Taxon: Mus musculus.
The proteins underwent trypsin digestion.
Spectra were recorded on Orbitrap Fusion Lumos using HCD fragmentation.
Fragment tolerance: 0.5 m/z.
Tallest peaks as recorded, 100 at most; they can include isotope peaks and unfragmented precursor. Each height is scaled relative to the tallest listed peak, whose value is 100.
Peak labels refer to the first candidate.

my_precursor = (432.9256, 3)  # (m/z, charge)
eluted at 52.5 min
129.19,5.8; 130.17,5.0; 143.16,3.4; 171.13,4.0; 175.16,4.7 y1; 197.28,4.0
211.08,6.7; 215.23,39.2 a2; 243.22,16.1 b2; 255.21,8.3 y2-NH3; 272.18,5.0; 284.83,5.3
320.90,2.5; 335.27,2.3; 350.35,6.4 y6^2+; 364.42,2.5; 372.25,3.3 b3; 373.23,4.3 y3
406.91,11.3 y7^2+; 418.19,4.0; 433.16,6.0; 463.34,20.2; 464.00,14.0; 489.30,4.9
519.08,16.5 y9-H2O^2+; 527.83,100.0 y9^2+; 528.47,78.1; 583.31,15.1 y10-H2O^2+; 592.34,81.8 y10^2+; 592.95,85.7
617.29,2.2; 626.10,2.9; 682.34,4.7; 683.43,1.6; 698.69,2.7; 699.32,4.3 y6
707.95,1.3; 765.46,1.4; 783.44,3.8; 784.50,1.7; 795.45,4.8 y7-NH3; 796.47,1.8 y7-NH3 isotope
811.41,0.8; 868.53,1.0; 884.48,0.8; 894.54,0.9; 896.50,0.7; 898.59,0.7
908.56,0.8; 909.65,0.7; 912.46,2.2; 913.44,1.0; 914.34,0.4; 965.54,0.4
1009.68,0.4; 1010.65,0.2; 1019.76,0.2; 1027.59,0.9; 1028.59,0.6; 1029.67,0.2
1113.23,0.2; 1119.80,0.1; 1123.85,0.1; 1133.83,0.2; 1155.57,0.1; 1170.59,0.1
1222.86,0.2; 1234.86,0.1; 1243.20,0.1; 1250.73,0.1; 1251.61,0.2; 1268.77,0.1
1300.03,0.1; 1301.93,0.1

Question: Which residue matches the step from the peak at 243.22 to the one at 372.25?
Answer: Difference 129.03, in line with glutamate (E) (residue mass 129.04).

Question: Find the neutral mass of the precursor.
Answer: In daltons, 1295.755, from (m/z − 1.00728) × 3.

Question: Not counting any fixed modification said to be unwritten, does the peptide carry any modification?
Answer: No modification to report.

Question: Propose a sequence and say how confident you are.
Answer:
#1 LEEILRGLTPR 0.99

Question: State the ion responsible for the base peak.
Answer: The peak at m/z 527.83 is y9^2+: the last 9 residues (EILRGLTPR), charge 2+.

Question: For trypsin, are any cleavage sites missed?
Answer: Total missed: 1 (after R6).

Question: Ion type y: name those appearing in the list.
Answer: y1, y3, y6, y7, y9 and y10.